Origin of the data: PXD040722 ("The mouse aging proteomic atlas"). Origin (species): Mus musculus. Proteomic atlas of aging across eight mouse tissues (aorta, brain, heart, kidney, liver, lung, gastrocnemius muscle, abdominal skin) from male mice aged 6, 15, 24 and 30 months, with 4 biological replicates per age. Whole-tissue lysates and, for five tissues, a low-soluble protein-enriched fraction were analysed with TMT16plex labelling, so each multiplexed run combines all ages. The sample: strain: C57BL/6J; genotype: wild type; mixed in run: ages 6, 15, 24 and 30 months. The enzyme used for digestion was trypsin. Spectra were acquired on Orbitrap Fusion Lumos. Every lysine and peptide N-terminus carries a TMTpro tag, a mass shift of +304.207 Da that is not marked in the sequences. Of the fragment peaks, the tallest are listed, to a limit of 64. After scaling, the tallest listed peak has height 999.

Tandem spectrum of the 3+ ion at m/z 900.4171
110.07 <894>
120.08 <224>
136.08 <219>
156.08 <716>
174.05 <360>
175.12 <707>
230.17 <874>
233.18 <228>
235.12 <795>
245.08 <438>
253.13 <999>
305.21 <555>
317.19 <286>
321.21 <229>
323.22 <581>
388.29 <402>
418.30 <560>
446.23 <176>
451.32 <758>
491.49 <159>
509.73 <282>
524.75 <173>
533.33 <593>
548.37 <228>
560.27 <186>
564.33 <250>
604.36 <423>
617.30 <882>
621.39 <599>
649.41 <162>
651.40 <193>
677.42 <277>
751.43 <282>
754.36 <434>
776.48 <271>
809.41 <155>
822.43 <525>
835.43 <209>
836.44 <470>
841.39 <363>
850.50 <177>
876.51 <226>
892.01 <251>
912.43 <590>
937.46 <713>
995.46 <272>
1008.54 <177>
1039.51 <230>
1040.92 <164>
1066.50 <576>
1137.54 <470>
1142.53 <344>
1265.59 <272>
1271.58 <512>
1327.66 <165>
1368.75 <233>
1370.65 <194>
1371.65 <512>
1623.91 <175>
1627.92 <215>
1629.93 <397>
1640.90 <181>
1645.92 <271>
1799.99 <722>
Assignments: 175.12 (y1 +R), 317.19 (y3 +AA), 446.23 (y4 +E), 560.27 (y5 +N), 617.30 (y6 +G), 754.36 (y7 +H), 841.39 (y8 +S), 912.43 (y9 +A), 418.30 (b1 +L), 533.33 (b2 +D), 604.36 (b3 +A), 822.43 (b4 +W[+31.9898]), 937.46 (b5 +D), 1066.50 (b6 +E), 1137.54 (b7 +A), 1265.59 (b8 +Q), 995.46 (y10-CH4SO), 1142.53 (y11-CH4SO), 1271.58 (y12-CH4SO), 1370.65 (y13-CH4SO), 110.07 (imm. H), 120.08 (imm. F), 305.21 (cleaved tag)
Peptide: LDAW[+31.9898]DEAQVEFM[+15.9949]ASHGNEAAR
Confidence in the match: 0.90
Chemical formula: C108[13C]7H172N30[15N]2O41S
Protein match: ArfGAP with dual PH domains 1 (Adap1, E9PY16)
Protein's organism: Mus musculus